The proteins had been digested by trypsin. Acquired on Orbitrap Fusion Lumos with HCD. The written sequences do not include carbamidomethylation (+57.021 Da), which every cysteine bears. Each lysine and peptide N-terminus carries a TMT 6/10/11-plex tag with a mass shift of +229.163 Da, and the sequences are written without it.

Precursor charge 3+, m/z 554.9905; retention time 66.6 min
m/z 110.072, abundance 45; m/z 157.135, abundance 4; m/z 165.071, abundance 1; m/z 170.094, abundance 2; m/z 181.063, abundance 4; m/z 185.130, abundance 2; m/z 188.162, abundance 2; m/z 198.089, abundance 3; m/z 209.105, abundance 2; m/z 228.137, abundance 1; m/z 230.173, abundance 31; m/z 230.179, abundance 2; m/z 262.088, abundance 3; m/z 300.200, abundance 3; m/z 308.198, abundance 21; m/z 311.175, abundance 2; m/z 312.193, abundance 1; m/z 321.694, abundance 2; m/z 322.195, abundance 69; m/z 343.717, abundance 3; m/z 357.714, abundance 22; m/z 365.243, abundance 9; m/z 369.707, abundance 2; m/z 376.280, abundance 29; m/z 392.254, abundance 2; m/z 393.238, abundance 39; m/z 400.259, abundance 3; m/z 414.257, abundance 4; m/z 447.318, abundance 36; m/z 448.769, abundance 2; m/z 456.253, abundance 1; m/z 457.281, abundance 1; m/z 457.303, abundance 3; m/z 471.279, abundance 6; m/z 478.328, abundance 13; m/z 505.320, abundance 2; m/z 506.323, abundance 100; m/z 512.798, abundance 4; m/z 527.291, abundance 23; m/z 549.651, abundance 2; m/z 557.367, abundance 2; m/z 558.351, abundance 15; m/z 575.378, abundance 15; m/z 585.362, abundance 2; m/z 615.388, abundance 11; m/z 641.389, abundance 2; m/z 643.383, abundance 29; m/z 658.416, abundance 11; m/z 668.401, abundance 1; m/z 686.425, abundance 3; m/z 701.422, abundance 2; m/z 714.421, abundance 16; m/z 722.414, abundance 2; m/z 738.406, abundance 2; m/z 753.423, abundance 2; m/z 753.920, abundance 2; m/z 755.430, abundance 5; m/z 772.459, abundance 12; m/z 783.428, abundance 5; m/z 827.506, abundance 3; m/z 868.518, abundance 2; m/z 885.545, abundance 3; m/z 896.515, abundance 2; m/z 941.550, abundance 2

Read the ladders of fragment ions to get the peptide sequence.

The precursor at m/z 554.9905, charge 3+, has a neutral mass of 1661.950 Da.

Reading from the C-terminal end, the y series starts at water plus a proton (19.018):
y1 376.280: +357.262 = K(+229.16)
y2 447.318: +71.038 = A
y3 575.378: +128.060 = Q
y4 722.414: +147.036 = M(+15.99)
Last y -> MH+ (whole peptide): 940.54 = an unassigned stretch

b series, reading in from the N-terminus, initial value a proton (1.007):
b1 393.238: +392.231 = Y with the terminal +229.16
b2 506.323: +113.085 = L/I
b3 643.383: +137.060 = H
b4 714.421: +71.038 = A
b5 827.506: +113.085 = L/I
b6 941.550: +114.044 = N

Answer: the peptide is YLHALNM[Oxidation]QAK, with calculated mass 1661.933 Da. The steps do not tell L from I, so the letters chosen there are not shown by the ladders.

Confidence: high, 99%
Ions assigned: H immonium = 110.072; int. AL-CO = 157.135; int. AL = 185.130; int. HA = 209.105; int. LN = 228.137; intact tag = 230.173; int. NM[Oxidation] = 262.088; b3^2 = 322.195; b4^2 = 357.714; a1 = 365.243; y1 = 376.280; b1 = 393.238; b5^2 = 414.257; y2 = 447.318; b6^2 = 471.279; a2 = 478.328; b2 = 506.323; y3-H2O = 557.367; y3-NH3 = 558.351; y3 = 575.378; a3 = 615.388; b3 = 643.383; y4-CH4SO = 658.416; a4 = 686.425; b4 = 714.421; y4 = 722.414; y5-CH4SO = 772.459; b5 = 827.506; y6-CH4SO = 885.545; b6 = 941.550